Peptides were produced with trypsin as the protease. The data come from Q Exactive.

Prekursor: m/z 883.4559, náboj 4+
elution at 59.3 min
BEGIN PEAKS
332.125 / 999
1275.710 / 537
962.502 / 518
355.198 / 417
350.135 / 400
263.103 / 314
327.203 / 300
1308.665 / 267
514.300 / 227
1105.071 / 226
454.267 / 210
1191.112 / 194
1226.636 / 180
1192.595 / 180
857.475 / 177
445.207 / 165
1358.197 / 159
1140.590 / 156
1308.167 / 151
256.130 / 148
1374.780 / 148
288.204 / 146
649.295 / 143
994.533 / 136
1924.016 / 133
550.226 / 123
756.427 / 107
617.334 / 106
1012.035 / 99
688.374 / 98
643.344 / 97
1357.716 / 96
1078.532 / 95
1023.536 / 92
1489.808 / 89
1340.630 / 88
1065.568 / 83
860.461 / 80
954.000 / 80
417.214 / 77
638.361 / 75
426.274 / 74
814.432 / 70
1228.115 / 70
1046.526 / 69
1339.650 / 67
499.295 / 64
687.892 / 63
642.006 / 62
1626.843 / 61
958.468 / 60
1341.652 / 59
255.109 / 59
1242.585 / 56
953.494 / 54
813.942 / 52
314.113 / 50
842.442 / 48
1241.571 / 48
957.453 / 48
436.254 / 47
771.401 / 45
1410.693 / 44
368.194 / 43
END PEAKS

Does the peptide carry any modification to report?
None.

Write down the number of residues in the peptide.
33 residues in total.

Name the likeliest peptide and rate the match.
DFSIPTGVVYATAGEVPAEHDVPLAHTIEPELR - probable, 90%

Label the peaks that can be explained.
256.130 (internal-PTG), 263.103 (b2), 288.204 (y2), 332.125 (b3-H2O), 350.135 (b3), 355.198 (internal-PTGV), 445.207 (b4-H2O), 454.267 (internal-PTGVV), 514.300 (y4), 550.226 (internal-PAEHD), 617.334 (internal-PTGVVY), 638.361 (y11++), 642.006 (y17+++), 643.344 (y5), 649.295 (internal-PAEHDV), 687.892 (y12++), 756.427 (y6), 813.942 (y14++), 857.475 (y7), 953.494 (y17-H2O++), 954.000 (y17-NH3++), 962.502 (y17++), 994.533 (y8), 1012.035 (y18++), 1023.536 (y29+++), 1065.568 (y9), 1105.071 (y20++), 1140.590 (y21++), 1191.112 (y22++), 1226.636 (y23++), 1275.710 (y11), 1308.167 (y24++), 1308.665 (y24++ isotope), 1374.780 (y12), 1489.808 (y13), 1924.016 (y17)

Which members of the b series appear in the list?
b2 and b3.

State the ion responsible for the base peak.
That peak, m/z 332.125, is b3-H2O: the first 3 residues (DFS), charge 1+ after loss of water.

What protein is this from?
Ribosome assembly factor mrt4 (FUG_LOCUS103907, A0A2H3FLU9, Gibberella zeae), residues 134 to 166.

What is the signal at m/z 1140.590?
What appears at m/z 1140.590 is y21++, namely the last 21 residues (AGEVPAEHDVPLAHTIEPELR), charge 2+.